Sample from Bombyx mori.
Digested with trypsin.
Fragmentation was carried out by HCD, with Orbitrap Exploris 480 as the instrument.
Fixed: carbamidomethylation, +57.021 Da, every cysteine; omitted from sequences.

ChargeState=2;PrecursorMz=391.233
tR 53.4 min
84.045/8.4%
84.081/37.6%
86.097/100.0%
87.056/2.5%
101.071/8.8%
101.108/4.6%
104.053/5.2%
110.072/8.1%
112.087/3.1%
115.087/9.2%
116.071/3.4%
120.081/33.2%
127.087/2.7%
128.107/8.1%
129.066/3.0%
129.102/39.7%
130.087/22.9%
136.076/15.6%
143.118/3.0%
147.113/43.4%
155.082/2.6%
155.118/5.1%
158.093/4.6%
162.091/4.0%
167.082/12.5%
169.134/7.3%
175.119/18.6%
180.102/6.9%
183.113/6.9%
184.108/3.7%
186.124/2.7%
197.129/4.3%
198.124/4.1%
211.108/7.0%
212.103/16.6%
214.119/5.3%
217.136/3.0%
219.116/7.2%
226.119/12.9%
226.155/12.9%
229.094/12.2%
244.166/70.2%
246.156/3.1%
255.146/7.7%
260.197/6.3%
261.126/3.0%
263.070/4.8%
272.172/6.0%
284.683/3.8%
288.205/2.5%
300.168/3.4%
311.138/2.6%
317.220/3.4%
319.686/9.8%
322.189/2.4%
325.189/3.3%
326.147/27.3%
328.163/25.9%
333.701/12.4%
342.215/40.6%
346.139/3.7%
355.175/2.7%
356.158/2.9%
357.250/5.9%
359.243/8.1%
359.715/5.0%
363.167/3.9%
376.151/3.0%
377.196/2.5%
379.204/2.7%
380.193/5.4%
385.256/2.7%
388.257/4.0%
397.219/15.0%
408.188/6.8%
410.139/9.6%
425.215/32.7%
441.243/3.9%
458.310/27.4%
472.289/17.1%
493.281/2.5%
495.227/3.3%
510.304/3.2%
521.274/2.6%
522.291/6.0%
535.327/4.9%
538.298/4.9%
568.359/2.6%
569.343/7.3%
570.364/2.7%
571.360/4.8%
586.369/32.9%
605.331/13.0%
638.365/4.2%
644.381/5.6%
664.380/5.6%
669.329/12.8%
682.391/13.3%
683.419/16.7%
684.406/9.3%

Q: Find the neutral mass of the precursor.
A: Mass (neutral) 780.451 Da, computed as (m/z − 1.00728) × 2.

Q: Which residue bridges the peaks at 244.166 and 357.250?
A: Measured gap 113.084 versus residue mass 113.084: a match to leucine or isoleucine (L/I).

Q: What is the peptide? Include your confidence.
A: PNNVIPK
Probability correct: 98%
Close rivals: none close

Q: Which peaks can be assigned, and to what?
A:
  147.113 y1
  244.166 y2
  357.250 y3
  570.364 y5
  684.406 y6
  212.103 b2
  326.147 b3
  425.215 b4
  538.298 b5
  129.102 y1-H2O
  130.087 y1-NH3
  226.155 y2-H2O
  408.188 b4-NH3
  521.274 b5-NH3
  184.108 a2
  397.219 a4
  510.304 a5
  328.163 internal NNV
  84.081 imm. K-NH3
  86.097 imm. L/I
  87.056 imm. N
  101.108 imm. K

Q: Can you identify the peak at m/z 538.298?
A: For m/z 538.298, the assignment is b5: the first 5 residues (PNNVI), charge 1+.